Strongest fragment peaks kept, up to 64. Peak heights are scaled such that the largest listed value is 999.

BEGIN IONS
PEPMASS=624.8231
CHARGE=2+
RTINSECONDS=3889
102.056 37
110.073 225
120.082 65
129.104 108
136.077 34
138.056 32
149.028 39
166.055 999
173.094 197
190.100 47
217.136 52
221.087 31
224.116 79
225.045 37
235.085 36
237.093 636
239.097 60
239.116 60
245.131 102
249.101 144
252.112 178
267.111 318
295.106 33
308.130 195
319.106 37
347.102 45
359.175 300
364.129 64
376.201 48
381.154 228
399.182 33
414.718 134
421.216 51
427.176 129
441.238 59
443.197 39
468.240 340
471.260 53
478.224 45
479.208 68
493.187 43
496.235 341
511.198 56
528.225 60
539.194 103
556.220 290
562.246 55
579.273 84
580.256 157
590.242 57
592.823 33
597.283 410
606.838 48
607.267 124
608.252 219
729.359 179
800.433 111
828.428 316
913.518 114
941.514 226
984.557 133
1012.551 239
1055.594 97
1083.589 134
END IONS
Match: REELSNVLAAM[Oxidation]
Chance of being right: 0.99
Chemical formula: C51H89N15O19S
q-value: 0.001
Source protein: Large ribosomal subunit protein eL36 (RPL36, Q9Y3U8)
Protein positions: 87-97
Precursor neutral mass: 1247.632 Da
Order taken from the database: R1-N6
What each peak is: y1 166.055; y2 237.093; y3 308.130; y4 421.216; b6 729.359; b7 828.428; b7++ 414.718; b8 941.514; b8++ 471.260; b9 1012.551; b10 1083.589; y2-CH4SO 173.094; a7 800.433; a8 913.518; a9 984.557; a10 1055.594; precursor-CH4SO++ 592.823; immonium E 102.056

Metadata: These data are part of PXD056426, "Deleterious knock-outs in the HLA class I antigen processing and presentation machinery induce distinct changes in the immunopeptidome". The origin of the sample is Homo sapiens. HLA-I complexes immunoprecipitated with cross-linked W6/32 antibody from 10^8 cells, C18 desalting, iRT spike-in; Easy-nLC 1200 with 450 mm C18 column, 120 min gradient, Q Exactive HF-X, DDA Top20 and DIA. No protease digestion was performed before the peptides were measured. MS2 fragmentation method: HCD.